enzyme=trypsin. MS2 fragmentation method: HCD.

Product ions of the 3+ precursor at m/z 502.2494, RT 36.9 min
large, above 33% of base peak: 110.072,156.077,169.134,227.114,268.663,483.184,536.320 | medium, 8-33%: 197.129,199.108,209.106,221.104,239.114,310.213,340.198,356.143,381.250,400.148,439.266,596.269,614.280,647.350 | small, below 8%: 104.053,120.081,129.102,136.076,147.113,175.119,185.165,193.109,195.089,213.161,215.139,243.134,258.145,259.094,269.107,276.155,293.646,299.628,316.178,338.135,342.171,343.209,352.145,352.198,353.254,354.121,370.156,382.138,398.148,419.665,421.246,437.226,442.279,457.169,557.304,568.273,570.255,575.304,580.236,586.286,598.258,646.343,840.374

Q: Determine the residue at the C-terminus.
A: Histidine, symbol H.

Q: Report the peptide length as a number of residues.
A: Its length is 13 residues.

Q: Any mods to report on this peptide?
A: No reportable modification.

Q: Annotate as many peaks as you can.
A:
  156.077 y1
  227.114 y2
  340.198 y3
  439.266 y4
  536.320 y5
  268.663 y5²⁺
  400.148 b3
  614.280 b5
  840.374 b7
  647.350 y6-H2O
  437.226 y8-H2O²⁺
  382.138 b3-H2O
  483.184 b4-H2O
  596.269 b5-H2O
  586.286 a5
  169.134 int. PV-CO
  185.165 int. VL-CO
  197.129 int. PV
  213.161 int. VL
  215.139 int. TI
  221.104 int. HT-H2O
  239.114 int. HT
  259.094 int. EE
  269.107 int. MH
  310.213 int. PVL
  338.135 int. PEE-H2O
  352.145 int. MHT-H2O
  352.198 int. HTI
  356.143 int. PEE
  370.156 int. MHT
  381.250 int. PVLA
  104.053 imm(M)
  110.072 imm(H)

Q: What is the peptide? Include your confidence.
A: MMHTIPEEPVLAH, 99%

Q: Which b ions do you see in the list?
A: b3, b5 and b7.

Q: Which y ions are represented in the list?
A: y1, y2, y3, y4 and y5.

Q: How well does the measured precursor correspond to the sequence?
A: Theoretical m/z = 502.2477, thus error = +3.3 ppm.